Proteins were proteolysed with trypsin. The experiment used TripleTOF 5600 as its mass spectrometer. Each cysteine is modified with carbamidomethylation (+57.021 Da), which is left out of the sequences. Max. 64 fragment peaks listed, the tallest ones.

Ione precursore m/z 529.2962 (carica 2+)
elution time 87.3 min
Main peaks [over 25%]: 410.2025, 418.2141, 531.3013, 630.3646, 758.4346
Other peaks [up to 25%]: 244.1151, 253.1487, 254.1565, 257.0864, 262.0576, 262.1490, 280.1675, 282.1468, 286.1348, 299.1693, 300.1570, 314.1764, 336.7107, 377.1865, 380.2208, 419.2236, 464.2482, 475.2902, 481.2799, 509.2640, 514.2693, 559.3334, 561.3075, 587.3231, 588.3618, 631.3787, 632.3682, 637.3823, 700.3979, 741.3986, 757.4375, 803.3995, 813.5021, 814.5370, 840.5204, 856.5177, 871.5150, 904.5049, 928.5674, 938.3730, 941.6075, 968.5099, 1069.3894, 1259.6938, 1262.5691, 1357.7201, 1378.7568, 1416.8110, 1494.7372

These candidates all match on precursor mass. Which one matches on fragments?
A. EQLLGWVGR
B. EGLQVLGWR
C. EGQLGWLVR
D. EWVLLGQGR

Choice B (EGLQVLGWR). Matched fragment ions of the b and y series: 0 for A, 6 for B, 2 for C and 0 for D.

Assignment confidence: 0.90
Interpreted peaks:
ion	m/z
y3	418.2141
y4	531.3013
y5	630.3646
y6	758.4346
y7	871.5150
b3	300.1570
y4-NH3	514.2693
y6-NH3	741.3986
b3-H2O	282.1468
b4-H2O	410.2025
b5-H2O	509.2640
internal GLQ	299.1693